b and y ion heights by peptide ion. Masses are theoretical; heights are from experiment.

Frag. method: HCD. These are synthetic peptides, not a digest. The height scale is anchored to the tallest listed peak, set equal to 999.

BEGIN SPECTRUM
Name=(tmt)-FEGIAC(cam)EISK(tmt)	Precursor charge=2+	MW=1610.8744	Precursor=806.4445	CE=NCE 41
mz,rel. int.,label
376.276,420,y1+
377.239,529,b1+
463.308,659,y2+
506.281,669,b2+
563.303,999,b3+
576.392,310,y3+
676.387,589,b4+
705.434,140,y4+
747.424,390,b5+
865.465,210,y5+
907.455,240,b6+
936.502,260,y6+
1036.497,380,b7+
1049.586,40,y7+
1106.608,100,y8+
1149.581,80,b8+
1235.650,80,y9+
1236.613,60,b9+
END SPECTRUM

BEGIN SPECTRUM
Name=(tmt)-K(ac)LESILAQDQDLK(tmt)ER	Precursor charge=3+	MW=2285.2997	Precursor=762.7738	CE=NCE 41
mz,rel. int.,label
175.119,500,y1+
304.162,80,y2+
387.755,480,y4++
400.276,929,b1+
509.298,450,y6++
513.360,480,b2+
630.841,100,y8++
642.402,569,b3+
722.901,80,y10++
729.434,999,b4+
774.503,340,y4+
842.518,529,b5+
955.603,200,b6+
1017.589,180,y6+
1026.640,80,b7+
1132.616,130,y7+
1260.675,80,y8+
1331.712,220,y9+
END SPECTRUM

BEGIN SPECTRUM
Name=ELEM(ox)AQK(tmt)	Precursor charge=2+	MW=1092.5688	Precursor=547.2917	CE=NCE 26
mz,rel. int.,label
243.134,90,b2+
361.707,470,y4++
372.177,80,b3+
376.276,999,y1+
426.228,480,y5++
504.334,959,y2+
519.212,70,b4+
575.371,879,y3+
590.249,60,b5+
718.308,50,b6+
722.407,350,y4+
851.449,60,y5+
END SPECTRUM

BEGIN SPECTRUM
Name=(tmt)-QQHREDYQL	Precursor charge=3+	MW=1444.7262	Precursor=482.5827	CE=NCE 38
mz,rel. int.,label
132.102,90,y1+
312.177,20,b3++
358.229,30,b1+
390.227,30,b4++
454.749,20,b5++
486.287,30,b2+
512.262,999,b6++
593.794,120,b7++
623.346,10,b3+
657.823,50,b8++
END SPECTRUM

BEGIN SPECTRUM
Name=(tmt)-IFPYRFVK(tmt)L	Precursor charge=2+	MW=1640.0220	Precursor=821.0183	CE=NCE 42
mz,rel. int.,label
343.254,999,b1+
489.360,310,y2+
490.323,549,b2+
576.361,100,y7++
588.428,100,y3+
735.497,170,y4+
750.439,80,b4+
906.540,110,b5+
1151.714,190,y7+
1298.782,220,y8+
END SPECTRUM

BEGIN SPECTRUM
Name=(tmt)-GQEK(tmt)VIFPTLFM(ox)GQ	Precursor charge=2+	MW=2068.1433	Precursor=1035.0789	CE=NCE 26
mz,rel. int.,label
147.076,40,y1+
204.098,50,y2+
287.192,20,b1+
351.133,320,y3+
415.250,30,b2+
498.202,290,y4+
544.293,90,b3+
611.286,110,y5+
630.889,480,b7++
679.416,70,b8++
712.333,20,y6+
729.940,300,b9++
786.482,789,b10++
809.386,939,y7+
860.016,939,b11++
901.551,310,b4+
933.534,999,b12++
956.455,430,y8+
962.044,529,b13++
1000.619,230,b5+
1069.539,50,y9+
1113.703,589,b6+
1260.772,669,b7+
1458.872,50,b9+
1525.865,20,y11+
1571.956,80,b10+
1719.025,40,b11+
END SPECTRUM

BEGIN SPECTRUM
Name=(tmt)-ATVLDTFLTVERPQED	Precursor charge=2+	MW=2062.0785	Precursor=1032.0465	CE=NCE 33
mz,rel. int.,label
301.207,569,b1+
402.255,579,b2+
488.199,410,y4+
501.323,599,b3+
614.407,340,b4+
644.300,240,y5+
729.434,999,b5+
788.451,90,b12++
830.482,200,b6+
965.528,340,b15++
973.458,130,y8+
977.551,220,b7+
1086.543,100,y9+
1090.635,220,b8+
1233.611,110,y10+
1334.659,639,y11+
1449.686,90,y12+
1562.770,110,y13+
END SPECTRUM